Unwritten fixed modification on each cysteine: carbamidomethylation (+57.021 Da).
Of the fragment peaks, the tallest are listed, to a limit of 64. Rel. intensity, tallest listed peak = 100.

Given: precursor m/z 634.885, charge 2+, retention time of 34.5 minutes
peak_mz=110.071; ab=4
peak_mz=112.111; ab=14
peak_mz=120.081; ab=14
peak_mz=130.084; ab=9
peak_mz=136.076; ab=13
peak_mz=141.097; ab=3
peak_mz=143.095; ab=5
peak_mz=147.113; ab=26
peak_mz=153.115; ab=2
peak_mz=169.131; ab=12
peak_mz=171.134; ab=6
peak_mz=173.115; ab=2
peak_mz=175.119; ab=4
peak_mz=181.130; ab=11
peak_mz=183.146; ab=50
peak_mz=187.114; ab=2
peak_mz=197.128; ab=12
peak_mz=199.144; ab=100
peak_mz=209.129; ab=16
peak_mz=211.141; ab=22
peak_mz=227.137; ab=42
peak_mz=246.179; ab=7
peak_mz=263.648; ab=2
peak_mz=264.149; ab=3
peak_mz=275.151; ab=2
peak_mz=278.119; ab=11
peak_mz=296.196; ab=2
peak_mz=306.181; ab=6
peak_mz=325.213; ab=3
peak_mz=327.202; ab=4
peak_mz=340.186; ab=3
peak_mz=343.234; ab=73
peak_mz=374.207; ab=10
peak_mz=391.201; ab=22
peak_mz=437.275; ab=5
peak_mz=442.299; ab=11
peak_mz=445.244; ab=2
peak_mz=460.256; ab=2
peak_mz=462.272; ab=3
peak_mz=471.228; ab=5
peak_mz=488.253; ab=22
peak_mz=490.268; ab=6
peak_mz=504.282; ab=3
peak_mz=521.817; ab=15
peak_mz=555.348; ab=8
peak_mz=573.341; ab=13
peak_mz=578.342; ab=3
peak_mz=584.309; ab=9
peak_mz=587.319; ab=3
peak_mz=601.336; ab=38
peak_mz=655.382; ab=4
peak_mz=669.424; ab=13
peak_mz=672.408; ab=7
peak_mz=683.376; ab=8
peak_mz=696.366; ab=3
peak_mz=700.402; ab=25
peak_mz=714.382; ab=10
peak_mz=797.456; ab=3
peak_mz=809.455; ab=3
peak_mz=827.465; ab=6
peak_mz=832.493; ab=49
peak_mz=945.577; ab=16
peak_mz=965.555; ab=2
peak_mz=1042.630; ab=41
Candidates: {"(+26)-LSPIYNLVPVK": "70%", "something unlisted": "30%"}
Neutral mass: 1267.755 Da
Peak labels:
112.111: a1
130.084: y1-NH3
136.076: imm. Y
147.113: y1
197.128: internal VP
199.144: a2
209.129: b2-H2O
227.137: b2
246.179: y2
296.196: a3
306.181: b3-H2O
327.202: internal NLV
343.234: y3
374.207: internal PIY
437.275: b4
442.299: y4
488.253: internal PIYN
490.268: internal YNLV
504.282: internal IYNL
521.817: y9++
601.336: internal PIYNL
669.424: y6
696.366: b6-H2O
700.402: internal PIYNLV
714.382: b6
809.455: b7-H2O
827.465: b7
832.493: y7
945.577: y8
1042.630: y9

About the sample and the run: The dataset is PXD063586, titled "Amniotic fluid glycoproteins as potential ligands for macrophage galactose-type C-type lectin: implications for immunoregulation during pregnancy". The sample was obtained from Homo sapiens. Sample conditions: material: amniotic fluid. Cleaved with trypsin. What were the spectra measured on? Orbitrap Exploris 480.